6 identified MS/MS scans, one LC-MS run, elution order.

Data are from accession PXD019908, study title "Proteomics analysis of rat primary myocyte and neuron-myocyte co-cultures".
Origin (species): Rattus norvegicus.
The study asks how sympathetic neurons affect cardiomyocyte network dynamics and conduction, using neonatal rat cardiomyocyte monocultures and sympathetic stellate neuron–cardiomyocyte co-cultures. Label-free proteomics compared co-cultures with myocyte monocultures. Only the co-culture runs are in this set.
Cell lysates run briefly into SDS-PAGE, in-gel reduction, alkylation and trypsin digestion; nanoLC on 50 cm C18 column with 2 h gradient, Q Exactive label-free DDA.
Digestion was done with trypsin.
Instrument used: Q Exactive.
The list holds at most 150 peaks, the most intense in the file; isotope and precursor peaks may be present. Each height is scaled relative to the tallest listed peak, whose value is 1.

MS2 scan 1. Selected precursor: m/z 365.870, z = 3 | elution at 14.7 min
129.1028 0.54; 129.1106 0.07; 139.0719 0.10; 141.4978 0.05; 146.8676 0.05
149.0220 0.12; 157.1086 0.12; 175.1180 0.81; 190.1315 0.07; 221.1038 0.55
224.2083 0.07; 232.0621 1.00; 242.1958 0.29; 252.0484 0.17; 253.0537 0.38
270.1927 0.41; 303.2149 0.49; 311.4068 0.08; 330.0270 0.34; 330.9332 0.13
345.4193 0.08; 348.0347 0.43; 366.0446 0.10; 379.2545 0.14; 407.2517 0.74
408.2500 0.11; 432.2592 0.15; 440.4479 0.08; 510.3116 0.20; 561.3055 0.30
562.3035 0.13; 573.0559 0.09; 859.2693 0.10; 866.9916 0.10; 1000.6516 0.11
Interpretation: RIHQEEKR [0.99]
Calculated monoisotopic mass: 1094.5945 Da
Protein: Septin-8 (Septin8, B0BNF1)
Protein's organism: Rattus norvegicus
Stretches of unproven order: R1-I2
Annotated peaks: 157.1086 y(1)-18, 175.1180 y(1), 242.1958 a(2), 270.1927 b(2), 303.2149 y(2), 379.2545 a(3), 407.2517 b(3), 432.2592 y(3), 561.3055 y(4), 562.3035 y(4) isotope

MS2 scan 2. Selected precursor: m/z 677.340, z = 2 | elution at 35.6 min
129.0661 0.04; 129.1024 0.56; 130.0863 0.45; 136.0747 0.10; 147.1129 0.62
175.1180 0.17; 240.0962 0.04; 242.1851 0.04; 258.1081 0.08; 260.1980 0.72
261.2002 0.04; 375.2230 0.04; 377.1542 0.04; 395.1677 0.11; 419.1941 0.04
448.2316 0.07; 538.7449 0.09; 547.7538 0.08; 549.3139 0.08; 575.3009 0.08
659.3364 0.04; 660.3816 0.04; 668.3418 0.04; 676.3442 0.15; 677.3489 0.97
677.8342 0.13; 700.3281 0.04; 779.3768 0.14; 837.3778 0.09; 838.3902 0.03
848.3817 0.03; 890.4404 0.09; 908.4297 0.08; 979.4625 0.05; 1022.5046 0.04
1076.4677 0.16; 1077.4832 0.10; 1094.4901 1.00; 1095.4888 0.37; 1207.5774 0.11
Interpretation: EQHLRDEADLK [0.98]
Calculated monoisotopic mass: 1352.6684 Da
Protein: Sarcolemmal membrane-associated protein (Slmap, P0C219)
Protein's organism: Rattus norvegicus
Stretches of unproven order: E1-Q2, L4-D6
Annotated peaks: 129.1024 y(1)-18, 130.0863 y(1)-17, 147.1129 y(1), 240.0962 b(2)-18, 242.1851 y(2)-18, 258.1081 b(2), 260.1980 y(2), 261.2002 y(2) isotope, 375.2230 y(3), 377.1542 b(3)-18, 395.1677 b(3), 538.7449 b(9)-18^2+, 547.7538 b(9)^2+, 575.3009 y(5), 668.3418 precursor-18^2+, 779.3768 b(6), 908.4297 b(7), 979.4625 b(8), 1076.4677 b(9)-18, 1094.4901 b(9), 1095.4888 b(9) isotope, 1207.5774 b(10)

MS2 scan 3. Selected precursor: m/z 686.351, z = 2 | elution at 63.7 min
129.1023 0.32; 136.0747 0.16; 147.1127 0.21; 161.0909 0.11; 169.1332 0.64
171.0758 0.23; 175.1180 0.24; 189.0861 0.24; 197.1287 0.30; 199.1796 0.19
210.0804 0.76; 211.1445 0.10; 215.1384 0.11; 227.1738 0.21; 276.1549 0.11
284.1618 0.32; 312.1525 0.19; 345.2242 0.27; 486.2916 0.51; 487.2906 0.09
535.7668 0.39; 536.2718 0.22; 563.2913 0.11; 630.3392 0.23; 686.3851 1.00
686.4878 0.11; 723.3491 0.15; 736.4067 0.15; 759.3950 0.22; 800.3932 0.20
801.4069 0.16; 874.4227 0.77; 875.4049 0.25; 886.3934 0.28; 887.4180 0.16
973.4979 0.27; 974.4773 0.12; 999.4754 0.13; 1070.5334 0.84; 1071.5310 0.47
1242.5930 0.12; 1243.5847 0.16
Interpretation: STLPVDEGSPLEK [0.99]
Calculated monoisotopic mass: 1370.6929 Da
Protein: Microtubule-associated protein 4 (Map4, Q5M7W5)
Protein's organism: Rattus norvegicus
Stretches of unproven order: S1-T2, G8-S9, P10-L11
Annotated peaks: 129.1023 y(1)-18, 147.1127 y(1), 161.0909 a(2), 169.1332 internal PV-28, 171.0758 b(2)-18, 189.0861 b(2), 197.1287 internal PV, 211.1445 internal LP, 215.1384 internal TL, 276.1549 y(2), 284.1618 b(3)-18, 312.1525 internal PVD, 486.2916 y(4), 487.2906 y(4) isotope, 535.7668 y(10)^2+, 536.2718 y(10)^2+ isotope, 630.3392 y(6), 759.3950 y(7), 874.4227 y(8), 973.4979 y(9), 1070.5334 y(10), 1071.5310 y(10) isotope

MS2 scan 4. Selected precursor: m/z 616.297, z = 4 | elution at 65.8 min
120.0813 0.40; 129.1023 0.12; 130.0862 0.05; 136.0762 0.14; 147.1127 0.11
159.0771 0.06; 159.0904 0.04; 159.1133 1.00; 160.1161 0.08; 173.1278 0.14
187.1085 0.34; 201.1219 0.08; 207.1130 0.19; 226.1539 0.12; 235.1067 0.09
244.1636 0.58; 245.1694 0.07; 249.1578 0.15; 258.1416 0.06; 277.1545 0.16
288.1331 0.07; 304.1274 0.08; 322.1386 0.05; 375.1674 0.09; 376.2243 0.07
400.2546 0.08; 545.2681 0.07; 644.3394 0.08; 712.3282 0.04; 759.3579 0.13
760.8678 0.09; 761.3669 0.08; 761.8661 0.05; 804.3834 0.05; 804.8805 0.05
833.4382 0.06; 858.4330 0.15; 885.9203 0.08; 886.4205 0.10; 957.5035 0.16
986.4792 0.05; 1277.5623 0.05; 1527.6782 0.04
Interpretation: SVASFSIYSPHTGHQGYQDGVPK [0.90]
Calculated monoisotopic mass: 2461.1662 Da
Stretches of unproven order: S1-V2, S4-I7, H11-D19, G20-V21
Annotated peaks: 120.0813 immonium F, 129.1023 y(1)-18, 130.0862 y(1)-17, 136.0762 immonium Y, 147.1127 y(1), 159.0771 internal AS, 159.1133 a(2), 160.1161 a(2) isotope, 173.1278 internal SI-28, 187.1085 b(2), 201.1219 internal SI, 207.1130 internal SF-28, 226.1539 y(2)-18, 235.1067 internal SF, 244.1636 y(2), 245.1694 y(2) isotope, 249.1578 internal IY-28, 258.1416 b(3), 277.1545 internal IY, 304.1274 internal SFS-18, 322.1386 internal SFS, 400.2546 y(4), 712.3282 y(13)^2+, 759.3579 y(21)^3+, 760.8678 y(14)^2+, 761.3669 y(14)^2+ isotope, 761.8661 y(14)^2+ 2nd isotope, 804.3834 y(15)^2+, 804.8805 y(15)^2+ isotope, 885.9203 y(16)^2+, 886.4205 y(16)^2+ isotope

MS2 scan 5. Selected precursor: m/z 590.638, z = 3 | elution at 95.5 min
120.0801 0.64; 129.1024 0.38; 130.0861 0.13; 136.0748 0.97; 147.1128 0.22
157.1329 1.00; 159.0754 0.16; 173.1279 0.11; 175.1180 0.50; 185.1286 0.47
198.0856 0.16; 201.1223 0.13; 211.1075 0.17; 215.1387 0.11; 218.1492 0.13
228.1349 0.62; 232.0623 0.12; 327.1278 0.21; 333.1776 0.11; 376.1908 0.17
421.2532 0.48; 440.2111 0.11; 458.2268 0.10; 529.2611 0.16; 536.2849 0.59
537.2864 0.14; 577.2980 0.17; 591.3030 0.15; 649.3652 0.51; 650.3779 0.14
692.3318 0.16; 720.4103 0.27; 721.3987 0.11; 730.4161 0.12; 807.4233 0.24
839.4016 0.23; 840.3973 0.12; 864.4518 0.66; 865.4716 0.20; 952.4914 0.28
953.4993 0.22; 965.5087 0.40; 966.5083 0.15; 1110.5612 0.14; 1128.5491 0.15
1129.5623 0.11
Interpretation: ALEGSALYTGSALDFVR [0.99]
Calculated monoisotopic mass: 1768.8996 Da
Stretches of unproven order: A1-L2, E3-S5, F15-V16
Annotated peaks: 120.0801 immonium F, 136.0748 immonium Y, 157.1329 a(2), 159.0754 internal SA, 175.1180 y(1), 185.1286 b(2), 421.2532 y(3), 440.2111 b(5)-18, 458.2268 b(5), 529.2611 b(6), 536.2849 y(4), 537.2864 y(4) isotope, 649.3652 y(5), 720.4103 y(6), 807.4233 y(7), 864.4518 y(8), 965.5087 y(9), 966.5083 y(9) isotope, 1110.5612 y(10)-18, 1128.5491 y(10), 1129.5623 y(10) isotope

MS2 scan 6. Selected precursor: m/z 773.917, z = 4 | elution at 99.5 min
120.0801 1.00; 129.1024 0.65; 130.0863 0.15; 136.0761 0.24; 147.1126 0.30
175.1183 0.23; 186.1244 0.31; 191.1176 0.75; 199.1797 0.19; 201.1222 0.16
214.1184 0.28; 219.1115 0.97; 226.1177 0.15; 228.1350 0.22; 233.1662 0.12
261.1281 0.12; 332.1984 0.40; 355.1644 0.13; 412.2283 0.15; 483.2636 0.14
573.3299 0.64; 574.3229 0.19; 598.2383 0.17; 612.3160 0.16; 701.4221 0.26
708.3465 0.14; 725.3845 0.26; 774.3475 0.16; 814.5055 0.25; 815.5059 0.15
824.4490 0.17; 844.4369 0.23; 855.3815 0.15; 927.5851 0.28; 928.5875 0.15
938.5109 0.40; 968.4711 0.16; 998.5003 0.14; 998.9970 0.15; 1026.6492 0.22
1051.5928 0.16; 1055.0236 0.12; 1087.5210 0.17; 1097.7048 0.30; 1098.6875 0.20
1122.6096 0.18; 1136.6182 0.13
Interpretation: AFLLM[+15.9949]VSQHQQPQENEVAVLLKPISEK [0.90]
Calculated monoisotopic mass: 3091.6376 Da
Protein: Adenylyl cyclase-associated protein 2 (Cap2, P52481)
Protein's organism: Rattus norvegicus
Stretches of unproven order: A1-F2, L4-V17, P23-E26
Annotated peaks: 120.0801 immonium F, 129.1024 y(1)-18, 130.0863 y(1)-17, 147.1126 y(1), 191.1176 a(2), 201.1222 internal IS, 219.1115 b(2), 226.1177 internal QP, 261.1281 internal LM[+15.9949], 332.1984 b(3), 355.1644 internal PQE, 573.3299 y(5), 701.4221 y(6), 814.5055 y(7), 815.5059 y(7) isotope, 927.5851 y(8), 928.5875 y(8) isotope, 998.5003 b(17)^2+, 998.9970 b(17)^2+ isotope, 1026.6492 y(9), 1097.7048 y(10)